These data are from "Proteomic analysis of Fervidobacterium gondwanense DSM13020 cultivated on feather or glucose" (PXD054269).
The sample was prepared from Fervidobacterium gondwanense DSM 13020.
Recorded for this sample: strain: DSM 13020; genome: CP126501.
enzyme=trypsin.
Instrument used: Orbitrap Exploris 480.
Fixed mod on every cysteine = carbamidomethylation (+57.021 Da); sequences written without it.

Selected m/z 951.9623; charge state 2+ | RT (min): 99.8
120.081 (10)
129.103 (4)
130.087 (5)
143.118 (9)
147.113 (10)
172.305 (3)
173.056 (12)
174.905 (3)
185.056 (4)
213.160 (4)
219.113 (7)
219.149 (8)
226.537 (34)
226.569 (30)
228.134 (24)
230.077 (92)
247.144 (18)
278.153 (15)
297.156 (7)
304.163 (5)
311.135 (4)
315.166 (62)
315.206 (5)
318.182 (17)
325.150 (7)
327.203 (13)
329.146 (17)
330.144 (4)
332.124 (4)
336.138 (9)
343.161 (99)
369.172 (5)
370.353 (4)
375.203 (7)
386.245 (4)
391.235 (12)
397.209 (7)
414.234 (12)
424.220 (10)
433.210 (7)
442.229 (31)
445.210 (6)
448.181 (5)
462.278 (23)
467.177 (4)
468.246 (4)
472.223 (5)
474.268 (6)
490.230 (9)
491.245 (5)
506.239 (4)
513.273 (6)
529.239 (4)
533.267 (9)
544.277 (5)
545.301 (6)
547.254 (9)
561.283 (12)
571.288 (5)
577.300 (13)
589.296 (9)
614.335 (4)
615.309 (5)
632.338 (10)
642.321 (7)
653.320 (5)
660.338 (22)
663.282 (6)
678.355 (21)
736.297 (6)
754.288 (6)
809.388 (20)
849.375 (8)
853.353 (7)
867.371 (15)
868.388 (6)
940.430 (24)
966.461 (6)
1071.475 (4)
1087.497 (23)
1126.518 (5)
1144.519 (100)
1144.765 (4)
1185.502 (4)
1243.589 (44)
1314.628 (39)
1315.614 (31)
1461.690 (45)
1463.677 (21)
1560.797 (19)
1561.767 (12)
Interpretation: DGGIVFAVGFMMTDALMK (confidence 0.99)
Mods: none; Monoisotopic mass: 1901.9089 Da; Share of listed intensity explained: 69%; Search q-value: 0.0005; Source protein: Nucleoside-binding protein (SAMN02745226_00224, A0A1M7RVM2); Residues: 82-99; Observed mass: 1901.910 Da; Residues the ladder does not order: D1-G2
Explained peaks:
m/z 1144.519: y10
m/z 343.161: b4
m/z 230.077: b3
m/z 315.166: a4
m/z 1461.690: y13
m/z 1243.589: y11
m/z 1314.628: y12
m/z 442.229: b5
m/z 940.430: y8
m/z 228.134: internal-GGI
m/z 462.278: y4
m/z 1087.497: y9
m/z 660.338: b7
m/z 678.355: y6
m/z 809.388: y7
m/z 247.144: internal-VF
m/z 318.182: internal-VFA
m/z 278.153: y2
m/z 577.300: y5
m/z 327.203: internal-GGIV
m/z 391.235: y3
m/z 173.056: b2
m/z 414.234: a5
m/z 632.338: a7
m/z 120.081: immonium F
m/z 424.220: b5-H2O
m/z 147.113: y1
m/z 589.296: b6
m/z 336.138: internal-GFM
m/z 219.149: internal-VF-CO
m/z 219.113: internal-FA
m/z 642.321: b7-H2O
m/z 325.150: b4-H2O
m/z 375.203: internal-FAVG
m/z 130.087: y1-NH3
m/z 304.163: internal-VGF
m/z 571.288: b6-H2O
m/z 1126.518: y10-H2O
m/z 467.177: internal-GFMM
m/z 129.103: y1-H2O
m/z 213.160: internal-IV